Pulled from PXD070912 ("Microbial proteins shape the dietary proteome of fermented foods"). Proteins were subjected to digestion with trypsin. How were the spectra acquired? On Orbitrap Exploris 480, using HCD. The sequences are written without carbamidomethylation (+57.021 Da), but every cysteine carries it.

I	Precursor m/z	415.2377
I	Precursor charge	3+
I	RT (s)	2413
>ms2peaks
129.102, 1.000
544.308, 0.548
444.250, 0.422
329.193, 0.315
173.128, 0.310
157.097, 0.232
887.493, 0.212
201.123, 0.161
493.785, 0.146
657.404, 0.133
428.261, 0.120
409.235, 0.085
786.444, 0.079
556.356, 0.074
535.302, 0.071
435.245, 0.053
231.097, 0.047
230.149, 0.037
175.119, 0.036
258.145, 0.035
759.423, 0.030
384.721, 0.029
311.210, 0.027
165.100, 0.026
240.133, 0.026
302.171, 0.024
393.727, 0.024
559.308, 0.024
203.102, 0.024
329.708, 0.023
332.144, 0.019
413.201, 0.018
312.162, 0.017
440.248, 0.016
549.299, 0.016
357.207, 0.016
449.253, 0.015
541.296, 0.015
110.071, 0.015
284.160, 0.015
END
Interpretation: GVTVTETKVPGR - high
Mods: none; Precursor mass error: -1.5 ppm; Share of listed intensity explained: 96%; Cleavages seen: 9 of 11; Order taken from the database: G1-V2, P10-G11
Identified fragments: 129.102 -> a2 | 157.097 -> b2 | 165.100 -> y3^2+ | 173.128 -> internal VT-28 | 175.119 -> y1 | 201.123 -> internal VT | 203.102 -> internal TE-28 | 230.149 -> a3 | 231.097 -> internal TE | 240.133 -> b3-18 | 258.145 -> b3 | 284.160 -> internal TVT-18 | 302.171 -> internal TVT | 312.162 -> y3-17 | 329.193 -> y3 | 332.144 -> internal TET | 384.721 -> y7-18^2+ | 393.727 -> y7^2+ | 409.235 -> prec-18^3+ | 428.261 -> y4 | 435.245 -> y8-18^2+ | 440.248 -> b5-18 | 444.250 -> y8^2+ | 449.253 -> b9-18^2+ | 493.785 -> y9^2+ | 535.302 -> b11^2+ | 544.308 -> y10^2+ | 556.356 -> y5 | 657.404 -> y6 | 786.444 -> y7 | 887.493 -> y8